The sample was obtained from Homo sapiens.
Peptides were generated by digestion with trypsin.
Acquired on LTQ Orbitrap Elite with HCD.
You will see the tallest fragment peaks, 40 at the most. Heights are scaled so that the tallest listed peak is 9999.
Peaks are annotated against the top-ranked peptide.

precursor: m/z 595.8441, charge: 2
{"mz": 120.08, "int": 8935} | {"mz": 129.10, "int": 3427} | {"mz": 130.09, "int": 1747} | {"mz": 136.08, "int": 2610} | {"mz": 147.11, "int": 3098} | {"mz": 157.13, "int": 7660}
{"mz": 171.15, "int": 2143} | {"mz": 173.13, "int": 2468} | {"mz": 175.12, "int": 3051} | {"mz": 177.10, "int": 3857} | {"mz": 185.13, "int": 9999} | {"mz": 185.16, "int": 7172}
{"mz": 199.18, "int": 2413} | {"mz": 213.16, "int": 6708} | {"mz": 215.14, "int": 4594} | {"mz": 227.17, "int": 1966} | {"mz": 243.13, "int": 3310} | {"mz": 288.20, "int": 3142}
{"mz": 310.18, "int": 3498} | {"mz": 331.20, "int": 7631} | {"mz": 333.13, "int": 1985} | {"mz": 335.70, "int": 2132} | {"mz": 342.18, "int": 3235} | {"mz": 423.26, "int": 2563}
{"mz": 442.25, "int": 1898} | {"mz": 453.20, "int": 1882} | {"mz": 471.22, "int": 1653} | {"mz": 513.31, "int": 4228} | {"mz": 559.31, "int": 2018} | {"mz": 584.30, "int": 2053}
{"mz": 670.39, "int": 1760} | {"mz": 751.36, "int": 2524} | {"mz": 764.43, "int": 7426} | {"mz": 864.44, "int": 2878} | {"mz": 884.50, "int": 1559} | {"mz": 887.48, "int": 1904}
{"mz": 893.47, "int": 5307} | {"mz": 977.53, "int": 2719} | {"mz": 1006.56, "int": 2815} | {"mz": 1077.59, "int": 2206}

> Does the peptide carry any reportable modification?
No, nothing to report.

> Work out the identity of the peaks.
y1-18 = 129.10; y1-17 = 130.09; Y immonium = 136.08; y1 = 147.11; a2 = 157.13; b2 = 185.13; y2 = 310.18; internal GANV = 342.18; y3 = 423.26; y7 = 764.43; y8 = 893.47; y9 = 1006.56; y10 = 1077.59

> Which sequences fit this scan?
IALEGANVIYK (almost certain)